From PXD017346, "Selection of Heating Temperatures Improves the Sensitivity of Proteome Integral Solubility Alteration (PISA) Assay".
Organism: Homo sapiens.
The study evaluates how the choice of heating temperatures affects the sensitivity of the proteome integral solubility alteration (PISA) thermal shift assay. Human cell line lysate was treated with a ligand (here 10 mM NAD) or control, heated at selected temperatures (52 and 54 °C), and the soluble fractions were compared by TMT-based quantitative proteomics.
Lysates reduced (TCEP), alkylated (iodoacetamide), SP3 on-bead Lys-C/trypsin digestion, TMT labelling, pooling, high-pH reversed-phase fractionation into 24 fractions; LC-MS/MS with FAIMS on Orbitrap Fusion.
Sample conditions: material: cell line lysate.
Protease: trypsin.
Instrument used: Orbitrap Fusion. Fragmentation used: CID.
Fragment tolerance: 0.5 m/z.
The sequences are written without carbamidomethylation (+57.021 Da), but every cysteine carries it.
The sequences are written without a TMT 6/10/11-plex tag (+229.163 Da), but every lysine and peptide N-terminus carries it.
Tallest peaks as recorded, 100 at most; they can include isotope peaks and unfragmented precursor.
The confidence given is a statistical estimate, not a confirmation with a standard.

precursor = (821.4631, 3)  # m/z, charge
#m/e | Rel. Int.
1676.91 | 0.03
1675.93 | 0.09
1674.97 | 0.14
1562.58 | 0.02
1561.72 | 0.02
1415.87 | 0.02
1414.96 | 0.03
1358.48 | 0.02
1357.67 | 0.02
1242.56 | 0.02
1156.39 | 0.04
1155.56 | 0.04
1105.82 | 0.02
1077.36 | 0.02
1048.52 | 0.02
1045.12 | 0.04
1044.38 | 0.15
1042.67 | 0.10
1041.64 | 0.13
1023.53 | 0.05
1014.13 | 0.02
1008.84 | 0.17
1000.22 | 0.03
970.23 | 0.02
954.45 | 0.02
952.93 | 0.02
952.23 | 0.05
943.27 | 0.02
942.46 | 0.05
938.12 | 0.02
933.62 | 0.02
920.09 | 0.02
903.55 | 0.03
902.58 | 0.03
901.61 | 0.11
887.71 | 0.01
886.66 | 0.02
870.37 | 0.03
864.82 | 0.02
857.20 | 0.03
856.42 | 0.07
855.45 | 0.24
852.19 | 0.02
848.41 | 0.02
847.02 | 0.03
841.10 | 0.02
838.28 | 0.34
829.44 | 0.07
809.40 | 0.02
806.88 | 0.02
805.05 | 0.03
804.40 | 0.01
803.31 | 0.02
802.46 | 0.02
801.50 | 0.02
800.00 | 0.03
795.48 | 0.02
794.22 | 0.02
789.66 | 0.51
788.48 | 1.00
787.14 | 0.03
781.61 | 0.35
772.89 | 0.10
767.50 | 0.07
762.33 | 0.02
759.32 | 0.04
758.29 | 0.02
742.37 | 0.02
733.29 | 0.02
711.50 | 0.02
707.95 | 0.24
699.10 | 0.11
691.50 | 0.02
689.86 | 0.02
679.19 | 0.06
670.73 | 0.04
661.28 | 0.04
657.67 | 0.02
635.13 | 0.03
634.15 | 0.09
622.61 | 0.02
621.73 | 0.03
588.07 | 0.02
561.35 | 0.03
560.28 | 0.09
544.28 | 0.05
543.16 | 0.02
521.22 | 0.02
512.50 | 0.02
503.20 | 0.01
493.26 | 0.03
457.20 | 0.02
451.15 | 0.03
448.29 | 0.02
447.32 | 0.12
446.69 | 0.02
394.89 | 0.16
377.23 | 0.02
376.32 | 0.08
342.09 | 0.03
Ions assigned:
376.32,y1
447.32,y2
560.28,y3
691.50,y4
788.48,y5
394.89,y5++
901.61,y6
711.50,y11++
457.20,b2
544.28,b3
742.37,b5
855.45,b6
942.46,b7
1041.64,b8
1155.56,b9
1242.56,b10
707.95,b12++
1561.72,b13
781.61,b13++
1674.97,b14
838.28,b14++
886.66,b15++
1008.84,b17++
1044.38,b18++
795.48,y13-H2O++
1023.53,b8-H2O
699.10,b12-H2O++
772.89,b13-H2O++ or b13-NH3++
377.23,y1 isotope
448.29,y2 isotope
561.35,y3 isotope
789.66,y5 isotope
856.42,b6 isotope
943.27,b7 isotope
1042.67,b8 isotope
1562.58,b13 isotope
1675.93,b14 isotope
Peptide: LNSPTLSVNSDGFIPMLAK
Confidence: 0.99
Precursor mass error: +0.7 ppm; Intensity explained: 74%; Cleavages seen: 15 of 18; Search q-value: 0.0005; Source protein: Conserved oligomeric Golgi complex subunit 3 (COG3, Q96JB2); Protein's organism: Homo sapiens; Order not fixed by the main ion series: L1-N2, P4-T5, D11-G12